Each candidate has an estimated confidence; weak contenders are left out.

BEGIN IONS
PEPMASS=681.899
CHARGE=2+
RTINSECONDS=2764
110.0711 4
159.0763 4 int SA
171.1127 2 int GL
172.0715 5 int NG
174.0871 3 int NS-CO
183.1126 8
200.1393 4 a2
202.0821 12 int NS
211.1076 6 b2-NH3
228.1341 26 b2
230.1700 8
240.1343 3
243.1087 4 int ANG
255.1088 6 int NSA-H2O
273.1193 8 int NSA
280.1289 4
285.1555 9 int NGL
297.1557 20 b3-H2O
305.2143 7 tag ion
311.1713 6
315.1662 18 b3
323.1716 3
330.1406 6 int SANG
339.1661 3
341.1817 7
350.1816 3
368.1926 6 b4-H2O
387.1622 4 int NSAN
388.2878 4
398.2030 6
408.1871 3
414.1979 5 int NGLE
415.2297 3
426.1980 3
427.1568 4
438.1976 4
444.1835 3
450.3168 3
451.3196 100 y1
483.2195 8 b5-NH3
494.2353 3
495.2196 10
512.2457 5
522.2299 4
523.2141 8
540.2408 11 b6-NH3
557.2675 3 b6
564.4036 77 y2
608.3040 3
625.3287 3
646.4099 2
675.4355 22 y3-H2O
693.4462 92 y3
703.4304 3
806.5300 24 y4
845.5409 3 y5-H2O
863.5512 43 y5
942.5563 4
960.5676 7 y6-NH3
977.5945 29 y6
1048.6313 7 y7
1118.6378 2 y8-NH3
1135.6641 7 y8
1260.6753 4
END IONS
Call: INSANGLEIK(tmtpro), probability 99%
Modified residues: a TMTpro tag on K10 | Formula: C53[13C]7H104N14[15N]2O19 | Neutral mass: 1361.783 Da | Order not fixed by the main ion series: I1-N2

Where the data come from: This one is from Rattus norvegicus. Conditions of this sample: material: hippocampus; time: young adult (8 weeks old at start); tmt mix: ethanol gavage and water gavage rats; fraction: 19. The digesting enzyme was trypsin. Instrument: Q Exactive HF.